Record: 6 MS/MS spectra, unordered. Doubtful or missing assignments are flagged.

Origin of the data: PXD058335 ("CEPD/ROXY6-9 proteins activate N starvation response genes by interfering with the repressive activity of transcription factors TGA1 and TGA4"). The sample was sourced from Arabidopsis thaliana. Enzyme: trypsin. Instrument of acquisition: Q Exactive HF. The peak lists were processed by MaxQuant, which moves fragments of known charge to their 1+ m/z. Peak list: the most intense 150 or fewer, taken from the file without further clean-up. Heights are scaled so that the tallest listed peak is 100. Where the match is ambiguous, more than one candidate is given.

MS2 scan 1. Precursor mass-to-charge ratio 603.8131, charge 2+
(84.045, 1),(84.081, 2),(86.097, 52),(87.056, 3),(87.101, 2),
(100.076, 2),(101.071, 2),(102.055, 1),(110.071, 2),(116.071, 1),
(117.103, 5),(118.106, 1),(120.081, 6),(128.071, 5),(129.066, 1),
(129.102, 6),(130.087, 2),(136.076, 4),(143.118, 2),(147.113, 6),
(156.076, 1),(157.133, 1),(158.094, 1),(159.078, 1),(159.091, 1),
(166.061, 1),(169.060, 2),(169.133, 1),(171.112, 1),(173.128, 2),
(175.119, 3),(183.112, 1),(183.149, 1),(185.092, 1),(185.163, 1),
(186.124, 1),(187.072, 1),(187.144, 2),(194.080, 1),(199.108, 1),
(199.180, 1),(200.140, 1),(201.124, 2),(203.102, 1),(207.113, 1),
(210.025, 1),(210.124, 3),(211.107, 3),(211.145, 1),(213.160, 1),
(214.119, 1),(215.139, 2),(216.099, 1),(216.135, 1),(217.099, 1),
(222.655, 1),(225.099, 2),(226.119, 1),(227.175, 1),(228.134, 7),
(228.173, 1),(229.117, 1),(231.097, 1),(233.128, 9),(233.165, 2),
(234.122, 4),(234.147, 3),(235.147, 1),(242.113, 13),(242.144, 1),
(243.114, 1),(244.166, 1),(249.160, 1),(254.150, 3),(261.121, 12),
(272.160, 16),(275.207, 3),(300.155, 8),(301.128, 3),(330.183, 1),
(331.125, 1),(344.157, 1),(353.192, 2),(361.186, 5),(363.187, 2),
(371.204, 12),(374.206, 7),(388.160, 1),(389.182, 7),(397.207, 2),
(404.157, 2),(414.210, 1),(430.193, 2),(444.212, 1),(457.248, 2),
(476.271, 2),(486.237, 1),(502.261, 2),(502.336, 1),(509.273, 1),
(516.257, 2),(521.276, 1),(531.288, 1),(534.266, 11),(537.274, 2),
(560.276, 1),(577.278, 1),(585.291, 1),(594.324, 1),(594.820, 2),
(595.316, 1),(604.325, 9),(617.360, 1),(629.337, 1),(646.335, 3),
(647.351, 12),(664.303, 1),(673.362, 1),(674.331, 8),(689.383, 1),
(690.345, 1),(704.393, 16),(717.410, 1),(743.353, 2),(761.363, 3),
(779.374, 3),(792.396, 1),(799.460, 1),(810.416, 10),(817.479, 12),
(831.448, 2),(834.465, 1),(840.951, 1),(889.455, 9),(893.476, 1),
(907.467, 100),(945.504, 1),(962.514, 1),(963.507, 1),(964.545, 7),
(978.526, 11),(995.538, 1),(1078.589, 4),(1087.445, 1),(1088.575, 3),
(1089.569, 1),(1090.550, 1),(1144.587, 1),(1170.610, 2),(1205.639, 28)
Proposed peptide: (fo)-TGLPYIYHSK
Confidence: medium, 80%
Close rivals: T(fo)GLPYIYHSK, very low, 10%
Positional isomers that this scan does not fully resolve.
Peaks accounted for for the first candidate: y1 147.113, y2 234.147, y3 371.204, y4 534.266, y5 647.351, y6 810.416, y7 907.467, b2 187.072, b3 300.155, b4 397.207, b5 560.276, b6 673.362, y1-H2O 129.102, y1-NH3 130.087, y2-H2O 216.135, y3-H2O 353.192, y4-H2O 516.257, y5-H2O 629.337, y6-H2O 792.396, y7-H2O 889.455, y8-NH3²⁺ 502.261, b2-H2O 169.060, a1 102.055, a2 159.078, a3 272.160, int GL-CO 143.118, int GL 171.112, int LP-CO 183.149, int LP 211.145, int HS 225.099, int PY-CO 233.128, int PY 261.121, int YH 301.128, int LPY 374.206, int YHS 388.160, int IYH 414.210, int PYIY 537.274, int YIYH 577.278, int PYIYH 674.331, int PYIYHS 761.363, imm(K-NH3) 84.081, imm(L/I) 86.097, imm(H) 110.071, imm(Y) 136.076, imm(L/I)+i 87.101

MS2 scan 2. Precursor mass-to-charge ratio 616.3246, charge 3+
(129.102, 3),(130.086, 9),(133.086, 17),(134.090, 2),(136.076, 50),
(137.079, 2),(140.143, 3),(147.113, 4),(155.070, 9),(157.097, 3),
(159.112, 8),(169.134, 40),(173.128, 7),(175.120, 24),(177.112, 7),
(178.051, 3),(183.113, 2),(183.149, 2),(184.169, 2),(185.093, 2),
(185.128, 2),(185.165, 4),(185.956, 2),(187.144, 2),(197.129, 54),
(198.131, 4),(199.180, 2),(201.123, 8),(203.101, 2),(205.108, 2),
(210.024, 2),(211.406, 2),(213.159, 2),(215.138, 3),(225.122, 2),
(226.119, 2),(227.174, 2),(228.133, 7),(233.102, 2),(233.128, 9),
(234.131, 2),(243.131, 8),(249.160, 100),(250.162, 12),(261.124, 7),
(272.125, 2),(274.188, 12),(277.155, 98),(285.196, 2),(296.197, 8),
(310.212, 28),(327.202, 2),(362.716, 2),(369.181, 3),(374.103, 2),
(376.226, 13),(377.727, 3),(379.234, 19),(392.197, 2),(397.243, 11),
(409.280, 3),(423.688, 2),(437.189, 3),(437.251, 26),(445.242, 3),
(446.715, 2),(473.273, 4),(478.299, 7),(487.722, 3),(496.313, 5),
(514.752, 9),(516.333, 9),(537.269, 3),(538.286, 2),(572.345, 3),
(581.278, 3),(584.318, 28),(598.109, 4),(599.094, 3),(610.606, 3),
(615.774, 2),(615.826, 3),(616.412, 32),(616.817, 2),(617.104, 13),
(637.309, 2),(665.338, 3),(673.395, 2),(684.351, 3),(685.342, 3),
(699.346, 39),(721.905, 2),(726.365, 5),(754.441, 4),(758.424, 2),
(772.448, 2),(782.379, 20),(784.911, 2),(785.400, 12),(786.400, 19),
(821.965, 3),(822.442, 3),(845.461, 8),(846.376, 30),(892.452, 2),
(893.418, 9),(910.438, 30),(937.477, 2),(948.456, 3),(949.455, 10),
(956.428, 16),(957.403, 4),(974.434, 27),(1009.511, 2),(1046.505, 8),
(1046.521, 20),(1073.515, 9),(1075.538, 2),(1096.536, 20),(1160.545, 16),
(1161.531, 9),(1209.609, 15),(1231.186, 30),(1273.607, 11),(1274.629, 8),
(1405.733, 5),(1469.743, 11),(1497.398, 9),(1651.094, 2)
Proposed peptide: YIVPVLSVQM(ox)DFYVR as its M+2 isotope
Confidence: high, 99%
Bonds covered: 13 of 14
Residues whose order the peaks leave open: Y1-I2
Peaks accounted for: y1 175.120, y2 274.188, y3 437.251, y4 584.318, y5 699.346, y6 846.376, y6²⁺ 423.688, y7 974.434, y7²⁺ 487.722, y8 1073.515, y9 1160.545, y10 1273.607, y10²⁺ 637.309, y12 1469.743, y13²⁺ 784.911, b2 277.155, b3 376.226, b4 473.273, b5 572.345, b7 772.448, y6-CH4SO 782.379, y7-CH4SO 910.438, y7-H2O 956.428, y7-NH3 957.403, y8-CH4SO 1009.511, y9-CH4SO 1096.536, y12-H2O²⁺ 726.365, b7-H2O 754.441, a2 249.160, int VP-CO 169.134, int LS-CO 173.128, int LS-H2O 183.113, int IV-CO 185.165, int VP 197.129, int LS 201.123, int IV 213.159, int VQ 228.133, int VPV 296.197, int IVP 310.212, int PVLS 397.243, int IVPV 409.280, int PVLSV 496.313, imm(Y) 136.076, imm(Y)+i 137.079, int VP+i 198.131, a2+i 250.162

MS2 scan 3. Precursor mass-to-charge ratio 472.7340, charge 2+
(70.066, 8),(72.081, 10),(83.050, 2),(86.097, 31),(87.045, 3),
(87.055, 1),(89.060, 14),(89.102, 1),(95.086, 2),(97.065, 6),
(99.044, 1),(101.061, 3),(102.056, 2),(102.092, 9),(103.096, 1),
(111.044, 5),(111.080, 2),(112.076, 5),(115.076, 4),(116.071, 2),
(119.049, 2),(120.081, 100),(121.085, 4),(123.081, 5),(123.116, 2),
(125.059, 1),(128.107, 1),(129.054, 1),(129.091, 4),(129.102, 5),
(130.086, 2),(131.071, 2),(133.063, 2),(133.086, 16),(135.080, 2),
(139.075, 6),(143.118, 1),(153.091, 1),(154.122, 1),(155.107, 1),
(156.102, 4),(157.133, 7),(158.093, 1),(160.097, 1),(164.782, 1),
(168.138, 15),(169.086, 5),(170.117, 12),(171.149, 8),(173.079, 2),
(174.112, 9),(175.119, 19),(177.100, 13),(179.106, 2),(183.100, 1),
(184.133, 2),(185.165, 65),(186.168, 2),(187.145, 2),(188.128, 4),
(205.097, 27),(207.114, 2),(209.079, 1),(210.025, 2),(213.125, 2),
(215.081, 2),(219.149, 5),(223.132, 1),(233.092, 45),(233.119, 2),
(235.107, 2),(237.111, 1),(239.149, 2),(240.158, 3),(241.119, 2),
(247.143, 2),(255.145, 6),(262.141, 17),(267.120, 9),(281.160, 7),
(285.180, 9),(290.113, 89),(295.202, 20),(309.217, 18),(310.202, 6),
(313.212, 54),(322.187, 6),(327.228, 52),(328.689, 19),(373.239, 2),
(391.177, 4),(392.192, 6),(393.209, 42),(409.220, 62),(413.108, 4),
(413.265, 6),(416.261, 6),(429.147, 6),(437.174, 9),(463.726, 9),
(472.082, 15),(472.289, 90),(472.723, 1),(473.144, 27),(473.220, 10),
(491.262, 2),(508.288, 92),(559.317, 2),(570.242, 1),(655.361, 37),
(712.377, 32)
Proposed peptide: (fo)-GFGFVSFR
Confidence: fairly high, 85%
Error: -1.9 ppm
Bonds covered: 6 of 7
Residues whose order the peaks leave open: G1-F2
Peaks accounted for: y1 175.119, y2 322.187, y3 409.220, y4 508.288, y5 655.361, y6 712.377, b2 233.092, b3 290.113, y1-NH3 158.093, y3-NH3 392.192, y4-NH3 491.262, b2-H2O 215.081, a2 205.097, precursor-H2O²⁺ 463.726, int SF-CO 207.114, int FV-CO 219.149, int SF 235.107, int FV 247.143, imm(V) 72.081, imm(F) 120.081, imm(F)+i 121.085

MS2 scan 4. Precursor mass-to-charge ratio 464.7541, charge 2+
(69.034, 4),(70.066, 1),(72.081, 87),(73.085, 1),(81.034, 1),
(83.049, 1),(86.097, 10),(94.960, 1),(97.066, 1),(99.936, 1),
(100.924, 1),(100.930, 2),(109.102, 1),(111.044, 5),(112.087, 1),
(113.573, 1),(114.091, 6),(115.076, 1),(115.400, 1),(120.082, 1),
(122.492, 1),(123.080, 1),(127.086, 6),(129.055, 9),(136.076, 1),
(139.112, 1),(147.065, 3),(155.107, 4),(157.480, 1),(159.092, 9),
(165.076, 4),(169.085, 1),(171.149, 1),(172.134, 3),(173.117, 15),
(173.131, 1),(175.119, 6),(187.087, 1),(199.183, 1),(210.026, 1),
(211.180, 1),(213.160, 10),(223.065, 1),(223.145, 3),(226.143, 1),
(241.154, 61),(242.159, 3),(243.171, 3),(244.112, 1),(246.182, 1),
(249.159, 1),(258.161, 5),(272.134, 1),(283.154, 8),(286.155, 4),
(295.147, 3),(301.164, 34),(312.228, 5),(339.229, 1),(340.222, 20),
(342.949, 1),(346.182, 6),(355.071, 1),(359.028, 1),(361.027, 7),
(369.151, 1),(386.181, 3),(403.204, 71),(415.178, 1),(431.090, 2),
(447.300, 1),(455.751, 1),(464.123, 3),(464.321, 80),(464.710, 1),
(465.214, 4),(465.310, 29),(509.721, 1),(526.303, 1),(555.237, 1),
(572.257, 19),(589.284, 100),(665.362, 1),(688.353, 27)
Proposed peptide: (fo)-LVVWGGNR
Confidence: fairly high, 85%
Error: +1.1 ppm
Bonds covered: 5 of 7
Residues whose order the peaks leave open: L1-V2, G6-N7
Peaks accounted for: y1 175.119, y3 346.182, y4 403.204, y5 589.284, y5²⁺ 295.147, y6 688.353, b2 241.154, b3 340.222, b4 526.303, y2-NH3 272.134, y4-NH3 386.181, y5-NH3 572.257, b2-H2O 223.145, a1 114.091, a2 213.160, a3 312.228, precursor-H2O²⁺ 455.751, int VW-CO 258.161, int VW 286.155, imm(V) 72.081, imm(L/I) 86.097, imm(R-NH3) 112.087, imm(W) 159.092, imm(V)+i 73.085, b2+i 242.159

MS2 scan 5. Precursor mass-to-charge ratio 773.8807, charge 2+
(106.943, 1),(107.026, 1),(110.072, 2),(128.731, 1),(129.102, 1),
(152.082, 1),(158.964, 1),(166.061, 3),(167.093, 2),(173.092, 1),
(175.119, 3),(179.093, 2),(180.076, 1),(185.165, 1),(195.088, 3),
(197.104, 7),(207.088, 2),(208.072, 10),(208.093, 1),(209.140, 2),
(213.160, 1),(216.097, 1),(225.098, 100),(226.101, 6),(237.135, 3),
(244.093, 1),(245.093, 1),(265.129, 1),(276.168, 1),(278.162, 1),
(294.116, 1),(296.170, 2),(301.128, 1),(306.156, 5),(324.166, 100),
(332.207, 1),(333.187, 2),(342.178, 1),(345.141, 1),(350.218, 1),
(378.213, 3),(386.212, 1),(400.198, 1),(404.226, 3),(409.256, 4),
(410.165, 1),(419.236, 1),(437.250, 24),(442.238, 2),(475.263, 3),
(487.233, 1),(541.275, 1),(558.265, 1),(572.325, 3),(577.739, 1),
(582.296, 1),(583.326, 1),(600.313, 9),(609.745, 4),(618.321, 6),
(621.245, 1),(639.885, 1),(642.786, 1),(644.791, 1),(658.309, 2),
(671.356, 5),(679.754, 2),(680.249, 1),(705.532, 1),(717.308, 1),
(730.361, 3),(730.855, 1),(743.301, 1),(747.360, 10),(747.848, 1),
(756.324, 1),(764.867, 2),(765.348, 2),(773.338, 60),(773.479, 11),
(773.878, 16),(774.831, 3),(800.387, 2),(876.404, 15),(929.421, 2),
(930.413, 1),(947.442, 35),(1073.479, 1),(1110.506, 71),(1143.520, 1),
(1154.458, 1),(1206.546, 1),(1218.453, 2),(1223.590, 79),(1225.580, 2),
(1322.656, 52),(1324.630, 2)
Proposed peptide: SHVIYAEEE(me)AAGTR
Confidence: fairly high, 90%
Error: +2.9 ppm
Bonds covered: 13 of 13
Residues whose order the peaks leave open: none
Peaks accounted for: y1 175.119, y2 276.168, y3 333.187, y4 404.226, y5 475.263, y6 618.321, y7 747.360, y8 876.404, y9 947.442, y10 1110.506, y11 1223.590, y12 1322.656, y13²⁺ 730.361, b2 225.098, b3 324.166, b4 437.250, b5 600.313, b6 671.356, b7 800.387, b10 1143.520, y4-H2O 386.212, y9-NH3 930.413, b2-H2O 207.088, b3-H2O 306.156, b4-H2O 419.236, a2 197.104, a3 296.170, a4 409.256, precursor-H2O²⁺ 764.867, precursor²⁺ 773.878, int VI-CO 185.165, int HV-CO 209.140, int VI 213.160, int HV 237.135, int HVI 350.218, imm(H) 110.072, b2-H2O+i 208.093, b2+i 226.101

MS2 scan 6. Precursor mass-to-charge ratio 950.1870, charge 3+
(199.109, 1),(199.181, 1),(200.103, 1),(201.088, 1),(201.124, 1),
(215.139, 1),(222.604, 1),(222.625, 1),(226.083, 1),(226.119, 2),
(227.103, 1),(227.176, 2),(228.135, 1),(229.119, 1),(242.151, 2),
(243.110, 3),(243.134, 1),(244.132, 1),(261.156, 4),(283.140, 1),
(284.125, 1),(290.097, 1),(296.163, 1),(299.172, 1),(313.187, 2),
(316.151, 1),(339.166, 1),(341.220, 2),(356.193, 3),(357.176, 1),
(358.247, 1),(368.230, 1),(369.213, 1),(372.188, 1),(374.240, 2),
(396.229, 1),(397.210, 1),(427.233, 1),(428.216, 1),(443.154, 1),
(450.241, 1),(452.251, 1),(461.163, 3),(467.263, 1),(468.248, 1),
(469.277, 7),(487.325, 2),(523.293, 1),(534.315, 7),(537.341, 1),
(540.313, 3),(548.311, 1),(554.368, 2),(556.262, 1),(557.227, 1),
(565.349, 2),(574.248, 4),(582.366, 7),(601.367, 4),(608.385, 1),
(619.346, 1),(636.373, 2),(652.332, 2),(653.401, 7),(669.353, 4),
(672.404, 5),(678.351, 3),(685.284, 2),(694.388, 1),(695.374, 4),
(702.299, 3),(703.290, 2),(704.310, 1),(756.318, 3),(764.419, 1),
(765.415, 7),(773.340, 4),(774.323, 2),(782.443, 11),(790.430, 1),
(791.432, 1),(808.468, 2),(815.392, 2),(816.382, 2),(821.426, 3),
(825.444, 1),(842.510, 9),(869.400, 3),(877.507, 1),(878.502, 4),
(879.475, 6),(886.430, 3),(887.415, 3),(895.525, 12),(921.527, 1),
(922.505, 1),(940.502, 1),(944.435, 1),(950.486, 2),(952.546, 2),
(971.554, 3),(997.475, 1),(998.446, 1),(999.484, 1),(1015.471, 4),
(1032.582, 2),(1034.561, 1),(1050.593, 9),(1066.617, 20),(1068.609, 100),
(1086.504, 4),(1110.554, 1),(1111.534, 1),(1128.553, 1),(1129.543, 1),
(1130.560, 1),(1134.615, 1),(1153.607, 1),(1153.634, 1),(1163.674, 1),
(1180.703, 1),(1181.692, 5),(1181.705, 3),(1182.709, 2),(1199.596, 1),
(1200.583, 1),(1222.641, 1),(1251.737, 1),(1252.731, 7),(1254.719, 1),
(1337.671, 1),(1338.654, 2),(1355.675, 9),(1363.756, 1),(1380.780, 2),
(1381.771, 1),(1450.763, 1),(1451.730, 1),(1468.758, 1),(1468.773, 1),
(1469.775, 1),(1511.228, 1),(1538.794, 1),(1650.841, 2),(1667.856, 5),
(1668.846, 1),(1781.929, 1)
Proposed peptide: LLNQLAEIGNSSDLQALPQ(deam)GLANLLNK
Confidence: high, 99%
Error: +1.7 ppm
Bonds covered: 21 of 26
Residues whose order the peaks leave open: N10-S11, S12-D13, G20-L21, N26-K27
Peaks accounted for: y2 261.156, y3 374.240, y4 487.325, y5 601.367, y6 672.404, y8 842.510, y9 971.554, y10 1068.609, y11 1181.692, y12 1252.731, y13 1380.780, b2 227.176, b3 341.220, b4 469.277, b5 582.366, b6 653.401, b7 782.443, b8 895.525, b9 952.546, b11 1153.634, b13 1355.675, b14 1468.758, b16 1667.856, y2-NH3 244.132, y13-NH3 1363.756, y18-NH3²⁺ 940.502, b4-NH3 452.251, b6-NH3 636.373, b7-NH3 765.415, b8-H2O 877.507, b8-NH3 878.502, b12-H2O 1222.641, b13-H2O 1337.671, b13-NH3 1338.654, b14-H2O 1450.763, b14-NH3 1451.730, b16-NH3 1650.841, a2 199.181, a5 554.368, int PQ(deam)-CO 199.109, int QA 200.103, int AE 201.088, int DL-CO 201.124, int EI-CO 215.139, int PQ(deam) 227.103, int LN 228.135, int DL 229.119, int QL 242.151, int NQ 243.110, int EI 243.134, int PQ(deam)G 284.125, int SSD 290.097, int LAN 299.172, int QLA 313.187, int SDL 316.151, int LNQ 356.193, int DLQ 357.176, int IGNS 372.188, int LPQ(deam)G 397.210, int NQLA 427.233, int DLQA 428.216, int PQ(deam)GLA 468.248, b16+i 1668.846